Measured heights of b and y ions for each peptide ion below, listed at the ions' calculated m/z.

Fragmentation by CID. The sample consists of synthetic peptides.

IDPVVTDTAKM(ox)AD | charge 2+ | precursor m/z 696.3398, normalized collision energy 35
352.117 (I=30) = y3
425.239 (I=60) = b4
480.212 (I=100) = y4
520.785 (I=10) = b10++
524.308 (I=180) = b5
551.249 (I=80) = y5
582.284 (I=999) = y11++
594.302 (I=320) = b11++
625.356 (I=80) = b6
629.821 (I=480) = b12++
639.798 (I=70) = y12++
652.297 (I=130) = y6
740.383 (I=30) = b7
767.324 (I=110) = y7
841.430 (I=40) = b8
868.372 (I=320) = y8
912.467 (I=90) = b9
967.440 (I=190) = y9
1040.562 (I=90) = b10
1066.509 (I=20) = y10
1163.561 (I=80) = y11
1187.598 (I=50) = b11

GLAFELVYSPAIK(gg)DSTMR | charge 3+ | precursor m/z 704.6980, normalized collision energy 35
242.150 (I=80) = b3
389.218 (I=60) = b4
407.207 (I=30) = y3
426.206 (I=160) = y6++
482.748 (I=170) = y7++
494.239 (I=70) = y4
518.261 (I=150) = b5
566.793 (I=779) = y9++
609.266 (I=120) = y5
610.309 (I=869) = y10++
631.345 (I=270) = b6
691.840 (I=759) = y11++
730.413 (I=310) = b7
741.375 (I=979) = y12++
752.414 (I=30) = b13++
797.917 (I=999) = y13++
809.927 (I=30) = b14++
851.404 (I=70) = y6
853.443 (I=100) = b15++
862.438 (I=490) = y14++
893.477 (I=280) = b8
903.967 (I=10) = b16++
935.972 (I=410) = y15++
964.488 (I=30) = y7
969.487 (I=10) = b17++
971.491 (I=829) = y16++
980.509 (I=220) = b9
1132.578 (I=40) = y9
1148.599 (I=50) = b11
1219.610 (I=20) = y10
1261.683 (I=30) = b12

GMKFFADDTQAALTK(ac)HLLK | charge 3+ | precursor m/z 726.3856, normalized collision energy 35
260.197 (I=40) = y2
317.164 (I=40) = b3
340.726 (I=10) = y5++
373.281 (I=30) = y3
391.250 (I=30) = y6++
399.186 (I=10) = b7++
447.792 (I=30) = y7++
464.233 (I=140) = b4
483.311 (I=20) = y8++
507.223 (I=30) = b9++
510.340 (I=70) = y4
518.829 (I=40) = y9++
571.253 (I=20) = b10++
582.859 (I=50) = y10++
606.771 (I=50) = b11++
611.301 (I=80) = b5
633.382 (I=90) = y11++
642.290 (I=50) = b12++
680.445 (I=120) = y5
682.338 (I=100) = b6
690.896 (I=70) = y12++
698.832 (I=40) = b13++
748.409 (I=70) = y13++
749.356 (I=30) = b14++
781.493 (I=250) = y6
783.928 (I=220) = y14++
797.365 (I=40) = b7
834.409 (I=60) = b15++
857.462 (I=649) = y15++
894.577 (I=170) = y7
902.938 (I=80) = b16++
912.392 (I=70) = b8
930.996 (I=999) = y16++
959.480 (I=180) = b17++
965.614 (I=140) = y8
995.044 (I=130) = y17++
1013.440 (I=20) = b9
1016.022 (I=190) = b18++
1036.651 (I=130) = y9
1060.564 (I=10) = y18++
1141.498 (I=30) = b10
1164.710 (I=30) = y10
1212.535 (I=20) = b11
1265.758 (I=10) = y11
1283.573 (I=30) = b12
1396.657 (I=10) = b13

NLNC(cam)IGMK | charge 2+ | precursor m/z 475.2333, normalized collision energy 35
147.113 (I=20) = y1
224.633 (I=20) = y4++
228.134 (I=230) = b2
278.153 (I=30) = y2
335.175 (I=100) = y3
342.177 (I=60) = b3
361.670 (I=50) = y6++
418.212 (I=130) = y7++
448.259 (I=70) = y4
502.208 (I=20) = b4
608.289 (I=110) = y5
615.292 (I=30) = b5
672.313 (I=20) = b6
722.332 (I=999) = y6
803.354 (I=60) = b7
835.416 (I=70) = y7

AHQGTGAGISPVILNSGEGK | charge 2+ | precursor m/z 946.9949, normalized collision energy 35
333.177 (I=43) = y3
337.162 (I=87) = b3
394.183 (I=22) = b4
440.717 (I=43) = b10++
477.230 (I=152) = y5
489.244 (I=22) = b11++
495.231 (I=87) = b5
507.285 (I=22) = y10++
538.778 (I=43) = b12++
552.253 (I=109) = b6
591.273 (I=261) = y6
595.320 (I=22) = b13++
607.343 (I=43) = y12++
623.290 (I=217) = b7
635.854 (I=43) = y13++
651.862 (I=43) = b14++
671.372 (I=43) = y14++
680.311 (I=152) = b8
699.883 (I=43) = y15++
704.357 (I=586) = y7
750.407 (I=130) = y16++
752.399 (I=109) = b16++
778.918 (I=65) = y17++
780.910 (I=65) = b17++
793.395 (I=695) = b9
817.441 (I=369) = y8
842.947 (I=304) = y18++
845.431 (I=195) = b18++
873.942 (I=174) = b19++
880.427 (I=434) = b10
911.476 (I=348) = y19++
916.510 (I=586) = y9
977.480 (I=22) = b11
1013.563 (I=673) = y10
1076.548 (I=239) = b12
1100.595 (I=999) = y11
1189.632 (I=326) = b13
1213.679 (I=174) = y12
1270.700 (I=586) = y13
1302.716 (I=195) = b14
1341.737 (I=174) = y14
1398.759 (I=239) = y15
1416.759 (I=109) = b15
1499.806 (I=87) = y16
1503.791 (I=43) = b16
1556.828 (I=239) = y17
1684.886 (I=109) = y18
1689.855 (I=43) = b18
1746.877 (I=22) = b19

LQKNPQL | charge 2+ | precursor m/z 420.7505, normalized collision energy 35
132.102 (I=20) = y1
242.150 (I=420) = b2
291.174 (I=10) = b5++
300.179 (I=100) = y5++
355.203 (I=549) = b6++
357.213 (I=110) = y3
364.208 (I=320) = y6++
370.245 (I=30) = b3
471.256 (I=50) = y4
484.288 (I=90) = b4
581.341 (I=20) = b5
599.351 (I=999) = y5
709.399 (I=40) = b6
727.410 (I=100) = y6

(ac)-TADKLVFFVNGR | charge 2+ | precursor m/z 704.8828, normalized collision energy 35
330.130 (I=30) = b3
346.183 (I=100) = y3
445.252 (I=150) = y4
458.225 (I=30) = b4
540.322 (I=290) = y9++
571.309 (I=250) = b5
592.320 (I=350) = y5
597.835 (I=50) = y10++
633.354 (I=80) = y11++
670.377 (I=190) = b6
739.389 (I=999) = y6
817.445 (I=40) = b7
838.457 (I=999) = y7
951.541 (I=689) = y8
964.514 (I=20) = b8
1063.582 (I=20) = b9
1079.636 (I=30) = y9
1177.625 (I=10) = b10
1194.663 (I=10) = y10

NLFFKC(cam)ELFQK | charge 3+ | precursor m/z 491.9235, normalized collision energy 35
147.113 (I=60) = y1
211.624 (I=10) = y3++
268.166 (I=60) = y4++
275.171 (I=90) = y2
325.687 (I=160) = b5++
332.687 (I=30) = y5++
375.203 (I=20) = b3
405.702 (I=300) = b6++
412.702 (I=390) = y6++
422.240 (I=989) = y3
470.223 (I=440) = b7++
476.750 (I=100) = y7++
522.271 (I=20) = b4
526.765 (I=500) = b8++
535.324 (I=789) = y4
550.284 (I=100) = y8++
600.299 (I=150) = b9++
623.818 (I=70) = y9++
650.366 (I=240) = b5
664.366 (I=649) = y5
680.360 (I=999) = y10++
810.397 (I=70) = b6
824.397 (I=150) = y6
939.439 (I=100) = b7
1052.523 (I=20) = b8

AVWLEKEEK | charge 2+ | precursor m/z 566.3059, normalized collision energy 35
171.113 (I=20) = b2
276.155 (I=120) = y2
357.192 (I=110) = b3
405.198 (I=30) = y3
428.732 (I=20) = b7++
470.276 (I=40) = b4
481.253 (I=999) = y7++
530.787 (I=60) = y8++
533.293 (I=110) = y4
599.319 (I=60) = b5
662.336 (I=200) = y5
727.414 (I=20) = b6
775.420 (I=250) = y6
856.456 (I=270) = b7
961.499 (I=300) = y7
985.499 (I=90) = b8

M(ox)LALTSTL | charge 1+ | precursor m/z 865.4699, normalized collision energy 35
261.127 (I=180) = b2
320.182 (I=28) = y3
332.164 (I=416) = b3
421.229 (I=42) = y4
445.248 (I=500) = b4
534.313 (I=236) = y5
546.296 (I=999) = b5
605.350 (I=333) = y6
633.328 (I=583) = b6
718.435 (I=28) = y7
734.375 (I=819) = b7

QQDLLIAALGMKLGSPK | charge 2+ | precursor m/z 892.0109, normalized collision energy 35
331.198 (I=105) = y3
388.219 (I=105) = y4
485.235 (I=105) = b4
501.303 (I=158) = y5
593.355 (I=105) = y12++
598.320 (I=105) = b5
629.398 (I=210) = y6
649.897 (I=53) = y13++
698.405 (I=53) = b13++
706.439 (I=368) = y14++
711.404 (I=158) = b6
726.916 (I=315) = b14++
760.439 (I=421) = y7
763.952 (I=368) = y15++
770.432 (I=210) = b15++
782.441 (I=105) = b7
817.460 (I=841) = y8
818.958 (I=946) = b16++
827.982 (I=263) = y16++
853.478 (I=158) = b8
930.544 (I=421) = y9
966.562 (I=263) = b9
1001.581 (I=526) = y10
1023.583 (I=53) = b10
1072.618 (I=999) = y11
1154.624 (I=158) = b11
1185.702 (I=683) = y12
1298.786 (I=210) = y13
1395.803 (I=105) = b13
1411.870 (I=105) = y14
1452.824 (I=158) = b14
1526.897 (I=105) = y15
1539.856 (I=158) = b15

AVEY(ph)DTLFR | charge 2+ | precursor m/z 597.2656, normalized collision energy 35
171.113 (I=20) = b2
175.119 (I=30) = y1
300.155 (I=50) = b3
322.187 (I=250) = y2
435.271 (I=110) = y3
512.213 (I=999) = y7++
536.319 (I=90) = y4
543.185 (I=80) = b4
561.747 (I=130) = y8++
651.346 (I=130) = y5
658.212 (I=60) = b5
759.260 (I=50) = b6
872.344 (I=120) = b7
894.376 (I=370) = y6
1019.412 (I=120) = b8
1023.418 (I=679) = y7

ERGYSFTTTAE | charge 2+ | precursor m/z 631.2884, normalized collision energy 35
219.098 (I=232) = y2
286.151 (I=46) = b2
320.145 (I=186) = y3
421.193 (I=232) = y4
471.719 (I=46) = b8++
506.236 (I=163) = b4
522.241 (I=604) = y5
557.762 (I=999) = b10++
566.767 (I=23) = y10++
593.268 (I=116) = b5
669.309 (I=93) = y6
740.336 (I=418) = b6
756.341 (I=116) = y7
841.384 (I=465) = b7
942.432 (I=534) = b8
976.426 (I=46) = y9
1043.479 (I=720) = b9
1114.516 (I=488) = b10

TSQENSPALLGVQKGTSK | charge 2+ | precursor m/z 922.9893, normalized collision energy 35
335.193 (I=20) = y3
392.214 (I=120) = y4
446.188 (I=20) = b4
459.274 (I=20) = y9++
520.309 (I=120) = y5
551.335 (I=10) = y11++
560.231 (I=30) = b5
599.861 (I=30) = y12++
643.377 (I=40) = y13++
647.263 (I=70) = b6
648.367 (I=140) = y6
700.399 (I=100) = y14++
727.386 (I=20) = b14++
747.436 (I=80) = y7
755.897 (I=40) = b15++
764.920 (I=100) = y15++
804.457 (I=659) = y8
806.420 (I=20) = b16++
815.353 (I=40) = b8
828.949 (I=110) = y16++
849.936 (I=50) = b17++
872.465 (I=80) = y17++
917.541 (I=20) = y9
928.437 (I=20) = b9
1030.625 (I=220) = y10
1041.521 (I=110) = b10
1098.543 (I=20) = b11
1101.663 (I=60) = y11
1197.611 (I=80) = b12
1198.715 (I=999) = y12
1285.747 (I=300) = y13
1325.670 (I=50) = b13
1399.790 (I=160) = y14
1453.765 (I=30) = b14
1510.786 (I=40) = b15
1528.833 (I=70) = y15
1611.834 (I=60) = b16
1698.866 (I=10) = b17